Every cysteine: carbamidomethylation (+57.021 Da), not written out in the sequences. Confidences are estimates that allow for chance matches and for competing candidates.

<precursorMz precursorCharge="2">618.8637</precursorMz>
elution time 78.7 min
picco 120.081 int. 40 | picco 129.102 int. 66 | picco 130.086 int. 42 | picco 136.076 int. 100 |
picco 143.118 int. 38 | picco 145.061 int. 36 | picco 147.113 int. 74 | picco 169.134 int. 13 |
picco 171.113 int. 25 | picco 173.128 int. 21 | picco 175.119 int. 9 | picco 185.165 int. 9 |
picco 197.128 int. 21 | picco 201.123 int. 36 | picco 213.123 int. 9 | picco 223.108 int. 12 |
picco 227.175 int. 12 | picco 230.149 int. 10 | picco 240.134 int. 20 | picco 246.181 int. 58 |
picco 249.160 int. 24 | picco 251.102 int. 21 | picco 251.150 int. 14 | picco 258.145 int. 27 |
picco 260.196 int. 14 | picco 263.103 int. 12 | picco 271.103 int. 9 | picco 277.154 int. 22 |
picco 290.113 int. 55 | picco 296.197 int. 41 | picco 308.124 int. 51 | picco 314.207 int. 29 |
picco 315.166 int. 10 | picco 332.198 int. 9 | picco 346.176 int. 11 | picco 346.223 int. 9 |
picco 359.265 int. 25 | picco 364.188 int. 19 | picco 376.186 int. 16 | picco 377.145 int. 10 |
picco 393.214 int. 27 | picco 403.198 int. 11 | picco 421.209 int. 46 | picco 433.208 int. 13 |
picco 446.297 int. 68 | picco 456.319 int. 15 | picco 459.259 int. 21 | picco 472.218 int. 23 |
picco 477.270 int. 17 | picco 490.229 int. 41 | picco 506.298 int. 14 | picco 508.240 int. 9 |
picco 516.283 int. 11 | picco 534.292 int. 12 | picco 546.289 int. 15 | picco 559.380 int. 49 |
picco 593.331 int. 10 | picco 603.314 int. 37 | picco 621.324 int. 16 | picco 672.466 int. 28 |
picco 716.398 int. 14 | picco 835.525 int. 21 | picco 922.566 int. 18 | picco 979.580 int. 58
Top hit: SGIGSYILSIVK [high]
PTMs: none
Theoretical neutral mass: 1235.7125 Da
Precursor error: +0.2 ppm
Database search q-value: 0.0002
Protein match: Mannosyltransferase, putative (TDE_1544, Q73MG4)
Protein positions: 15-26
Taxon: Treponema denticola
Neutral mass: 1235.713 Da
Ions assigned: 147.113 [y1], 246.181 [y2], 359.265 [y3], 446.297 [y4], 559.380 [y5], 672.466 [y6], 835.525 [y7], 922.566 [y8], 979.580 [y9], 145.061 [b2], 258.145 [b3], 315.166 [b4], 129.102 [y1-18], 130.086 [y1-17], 240.134 [b3-18], 230.149 [a3], 290.113 [int(GSY-18)], 296.197 [int(ILS-18)], 308.124 [int(GSY)], 314.207 [int(ILS)], 346.176 [int(SYI-18)], 364.188 [int(SYI)], 421.209 [int(IGSY)], 477.270 [int(SYIL)], 136.076 [Y immonium]

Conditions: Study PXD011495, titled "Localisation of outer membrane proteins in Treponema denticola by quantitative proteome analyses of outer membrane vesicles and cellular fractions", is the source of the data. Sample species: Treponema denticola ATCC 35405. Digestion protease: trypsin. Tandem mass spectra were obtained on Q Exactive.